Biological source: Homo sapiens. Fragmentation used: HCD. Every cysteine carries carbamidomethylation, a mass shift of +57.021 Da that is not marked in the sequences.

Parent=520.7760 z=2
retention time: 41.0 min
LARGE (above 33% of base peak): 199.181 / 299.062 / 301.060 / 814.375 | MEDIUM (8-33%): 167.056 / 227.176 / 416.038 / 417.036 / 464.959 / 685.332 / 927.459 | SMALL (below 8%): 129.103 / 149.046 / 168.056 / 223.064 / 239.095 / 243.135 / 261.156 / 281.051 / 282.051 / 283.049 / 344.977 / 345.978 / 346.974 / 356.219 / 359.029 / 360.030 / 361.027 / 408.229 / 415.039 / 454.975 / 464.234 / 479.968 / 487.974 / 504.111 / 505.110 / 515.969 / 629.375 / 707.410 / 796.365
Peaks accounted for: 261.156 is y2, 408.229 is y3, 685.332 is y5, 814.375 is y6, 927.459 is y7, 464.234 is y7²⁺, 227.176 is b2, 356.219 is b3, 129.103 is y1-H2O, 796.365 is y6-H2O, 199.181 is a2, 243.135 is internal-LE
Peptide: ILEYNFNK (very high, 99%)
Calculated mass: 1039.5338 Da | Mass error: +3.5 ppm | Matched intensity: 52% | Source protein: Homeodomain-only protein (HOPX, Q9BPY8) | Residues: 16-23 | Organism: Homo sapiens | Observed mass: 1039.537 Da